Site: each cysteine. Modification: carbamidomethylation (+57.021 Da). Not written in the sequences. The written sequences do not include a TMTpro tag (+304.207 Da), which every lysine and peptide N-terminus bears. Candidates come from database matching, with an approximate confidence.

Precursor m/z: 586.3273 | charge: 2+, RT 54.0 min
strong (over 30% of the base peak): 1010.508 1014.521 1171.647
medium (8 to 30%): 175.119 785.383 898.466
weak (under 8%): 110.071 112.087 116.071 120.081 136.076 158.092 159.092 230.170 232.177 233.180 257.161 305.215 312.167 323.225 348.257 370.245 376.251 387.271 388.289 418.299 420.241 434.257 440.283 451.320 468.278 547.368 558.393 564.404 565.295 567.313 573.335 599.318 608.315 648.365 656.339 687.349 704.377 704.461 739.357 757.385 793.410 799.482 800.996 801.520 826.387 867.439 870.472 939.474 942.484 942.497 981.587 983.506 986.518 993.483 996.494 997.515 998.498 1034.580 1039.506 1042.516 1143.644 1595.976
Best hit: YMGELVR 0.99
Modified residues: only the fixed ones | Monoisotopic mass: 1170.6392 Da | Precursor error: +0.7 ppm | Order not shown by the fragments: none
What each peak is: 112.087: immonium R-NH3, 136.076: immonium Y, 158.092: y(1)-NH3, 175.119: y(1), 257.161: y(2)-NH3, 305.215: tag ion, 370.245: y(3)-NH3, 387.271: y(3), 440.283: a(1), 468.278: b(1), 573.335: y(5), 599.318: b(2), 656.339: b(3), 687.349: y(6)-NH3, 704.377: y(6), 757.385: a(4), 785.383: b(4), 870.472: a(5), 898.466: b(5), 1171.647: p

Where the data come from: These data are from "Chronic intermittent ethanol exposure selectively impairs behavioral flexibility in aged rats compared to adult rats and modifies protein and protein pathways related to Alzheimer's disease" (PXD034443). Taxon: Rattus norvegicus. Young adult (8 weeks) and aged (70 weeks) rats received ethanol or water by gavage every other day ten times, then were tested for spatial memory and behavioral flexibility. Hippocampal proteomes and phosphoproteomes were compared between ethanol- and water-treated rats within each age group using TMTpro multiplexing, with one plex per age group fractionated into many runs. Sample details: material: hippocampus; time: aged (70 weeks old at start); tmt mix: ethanol gavage and water gavage rats; fraction: 3. The enzyme used for digestion was trypsin. The instrument in this experiment was Q Exactive HF.